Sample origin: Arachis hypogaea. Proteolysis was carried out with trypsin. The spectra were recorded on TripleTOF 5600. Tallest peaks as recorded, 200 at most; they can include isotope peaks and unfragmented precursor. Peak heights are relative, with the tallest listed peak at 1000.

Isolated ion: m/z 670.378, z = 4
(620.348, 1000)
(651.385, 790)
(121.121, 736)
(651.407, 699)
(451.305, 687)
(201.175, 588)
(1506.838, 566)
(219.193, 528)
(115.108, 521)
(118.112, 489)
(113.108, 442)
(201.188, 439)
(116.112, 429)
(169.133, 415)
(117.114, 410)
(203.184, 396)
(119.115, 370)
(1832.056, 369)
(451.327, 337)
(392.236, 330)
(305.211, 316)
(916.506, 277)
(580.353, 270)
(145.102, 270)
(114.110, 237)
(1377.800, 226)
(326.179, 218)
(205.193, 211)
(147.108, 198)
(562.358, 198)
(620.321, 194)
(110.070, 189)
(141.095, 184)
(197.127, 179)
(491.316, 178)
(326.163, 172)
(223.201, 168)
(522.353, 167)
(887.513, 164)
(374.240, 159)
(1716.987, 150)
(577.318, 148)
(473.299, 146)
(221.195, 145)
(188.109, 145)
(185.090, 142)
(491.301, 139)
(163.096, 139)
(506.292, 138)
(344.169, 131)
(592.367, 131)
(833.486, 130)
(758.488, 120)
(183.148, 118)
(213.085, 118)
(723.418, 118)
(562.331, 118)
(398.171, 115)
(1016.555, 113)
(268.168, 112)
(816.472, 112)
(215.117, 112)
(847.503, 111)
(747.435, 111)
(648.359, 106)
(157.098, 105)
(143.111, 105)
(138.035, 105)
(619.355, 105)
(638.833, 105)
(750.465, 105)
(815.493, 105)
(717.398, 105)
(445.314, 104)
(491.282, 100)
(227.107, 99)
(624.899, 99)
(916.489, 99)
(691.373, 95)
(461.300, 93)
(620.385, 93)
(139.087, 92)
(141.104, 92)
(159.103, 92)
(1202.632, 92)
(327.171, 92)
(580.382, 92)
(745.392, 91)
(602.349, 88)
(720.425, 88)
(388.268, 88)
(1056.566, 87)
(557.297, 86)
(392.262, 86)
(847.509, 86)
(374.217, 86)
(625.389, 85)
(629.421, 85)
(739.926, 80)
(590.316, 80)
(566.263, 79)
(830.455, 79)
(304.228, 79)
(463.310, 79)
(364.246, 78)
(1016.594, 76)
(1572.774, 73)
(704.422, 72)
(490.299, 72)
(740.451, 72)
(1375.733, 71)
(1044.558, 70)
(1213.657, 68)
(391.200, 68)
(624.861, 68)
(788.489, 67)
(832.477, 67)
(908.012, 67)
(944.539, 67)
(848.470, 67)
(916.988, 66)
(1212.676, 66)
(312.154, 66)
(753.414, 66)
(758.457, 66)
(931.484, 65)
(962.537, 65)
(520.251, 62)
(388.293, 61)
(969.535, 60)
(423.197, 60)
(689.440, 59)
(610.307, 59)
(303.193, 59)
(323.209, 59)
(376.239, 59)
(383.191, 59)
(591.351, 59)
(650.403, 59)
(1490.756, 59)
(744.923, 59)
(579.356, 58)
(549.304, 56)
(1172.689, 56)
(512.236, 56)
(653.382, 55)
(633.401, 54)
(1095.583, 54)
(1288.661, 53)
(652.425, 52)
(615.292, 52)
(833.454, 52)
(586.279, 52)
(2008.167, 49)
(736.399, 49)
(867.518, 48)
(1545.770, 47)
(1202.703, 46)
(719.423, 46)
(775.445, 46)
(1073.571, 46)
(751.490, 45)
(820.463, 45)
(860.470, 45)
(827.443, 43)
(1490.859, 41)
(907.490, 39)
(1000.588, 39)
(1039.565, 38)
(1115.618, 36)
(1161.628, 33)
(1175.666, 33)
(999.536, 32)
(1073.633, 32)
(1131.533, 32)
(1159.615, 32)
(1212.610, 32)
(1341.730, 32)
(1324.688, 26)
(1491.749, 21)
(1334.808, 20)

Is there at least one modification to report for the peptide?
Yes, the following: an iTRAQ 8-plex tag on the N-terminus, an iTRAQ 8-plex tag on K6 and an iTRAQ 8-plex tag on K16.

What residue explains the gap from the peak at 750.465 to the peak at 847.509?
Observed 97.044, residue mass 97.053, matched to proline (P).

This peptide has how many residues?
16 residues long.

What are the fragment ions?
580.353 y2, 651.407 y3, 750.465 y4, 847.509 y5, 962.537 y6, 1172.689 y8, 392.236 b1, 491.316 b2, 620.348 b3, 717.398 b4, 816.472 b5, 624.899 b6²⁺, 1377.800 b7, 1506.838 b8, 1716.987 b10, 1832.056 b11, 916.506 b11²⁺, 562.358 y2-H2O, 944.539 y6-H2O, 473.299 b2-H2O, 602.349 b3-H2O, 744.923 b8-H2O²⁺, 907.490 b11-H2O²⁺, 908.012 b11-NH3²⁺, 364.246 a1, 463.310 a2, 592.367 a3, 312.154 internal-DPV, 383.191 internal-DPVA, 629.421 internal-PVK[iTRAQ8plex], 305.211 intact tag, 113.108 reporter, 114.110 reporter, 115.108 reporter, 116.112 reporter, 117.114 reporter, 118.112 reporter, 119.115 reporter, 121.121 reporter

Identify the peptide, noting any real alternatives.
#1 [iTRAQ8plex]-SVEPVK[iTRAQ8plex]EEPLDPVAEK[iTRAQ8plex] | 99%

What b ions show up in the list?
b1, b2, b3, b4, b5, b6, b7, b8, b10 and b11.

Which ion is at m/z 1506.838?
For m/z 1506.838, the assignment is b8: the first 8 residues (SVEPVKEE), charge 1+.

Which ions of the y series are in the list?
y2, y3, y4, y5, y6 and y8.